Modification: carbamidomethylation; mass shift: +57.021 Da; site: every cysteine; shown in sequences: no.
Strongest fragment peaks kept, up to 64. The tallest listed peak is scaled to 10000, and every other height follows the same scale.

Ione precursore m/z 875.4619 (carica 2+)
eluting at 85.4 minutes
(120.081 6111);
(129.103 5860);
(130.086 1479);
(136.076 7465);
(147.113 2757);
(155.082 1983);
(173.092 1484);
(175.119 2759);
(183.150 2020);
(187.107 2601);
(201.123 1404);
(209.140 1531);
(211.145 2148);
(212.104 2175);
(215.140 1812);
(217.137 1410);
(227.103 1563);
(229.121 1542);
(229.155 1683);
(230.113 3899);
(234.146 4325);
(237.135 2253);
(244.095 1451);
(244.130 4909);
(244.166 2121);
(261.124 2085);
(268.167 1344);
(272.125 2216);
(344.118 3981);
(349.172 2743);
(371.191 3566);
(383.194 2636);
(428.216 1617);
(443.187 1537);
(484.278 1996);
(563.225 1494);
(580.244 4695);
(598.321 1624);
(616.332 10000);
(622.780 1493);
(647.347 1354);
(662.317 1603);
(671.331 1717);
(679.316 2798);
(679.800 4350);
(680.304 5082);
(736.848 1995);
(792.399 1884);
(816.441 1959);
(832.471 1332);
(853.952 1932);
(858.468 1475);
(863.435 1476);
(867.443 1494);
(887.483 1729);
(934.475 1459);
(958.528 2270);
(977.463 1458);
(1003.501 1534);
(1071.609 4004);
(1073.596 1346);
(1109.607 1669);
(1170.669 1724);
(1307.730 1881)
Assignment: [+43.0058]-GNEVHVLAASLPGIDSK, probability 0.85
Elemental formula: C75H124N22O26; Calculated mass: 1748.9057 Da; Explained intensity: 45%; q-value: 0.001; Observed mass: 1748.909 Da
Fragment matches: y1-H2O = 129.10, y1-NH3 = 130.09, y1 = 147.11, int AAS-H2O = 212.10, int AAS = 230.11, y2 = 234.15, int LPG = 268.17, b3 = 344.12, y3 = 349.17, int PGID = 383.19, b4 = 443.19, b5-NH3 = 563.23, b5 = 580.24, y6-H2O = 598.32, y6 = 616.33, b6 = 679.32, b7 = 792.40, y8 = 816.44, b8 = 863.44, y9 = 887.48, b9 = 934.48, y10 = 958.53, b10-H2O = 1003.50, y11 = 1071.61, y12 = 1170.67, y13 = 1307.73

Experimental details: organism=Sporothrix sp. Extracellular vesicles were isolated from two sporotrichosis agents, Sporothrix brasiliensis and Sporothrix schenckii, grown on solid medium, and their protein cargo was characterised by label-free proteomics to find shared and species-specific components. Three biological replicates per species were run, mostly in technical duplicate. Peptides were produced with trypsin as the protease. Instrument used: Orbitrap Exploris 480. Fragmentation used: HCD.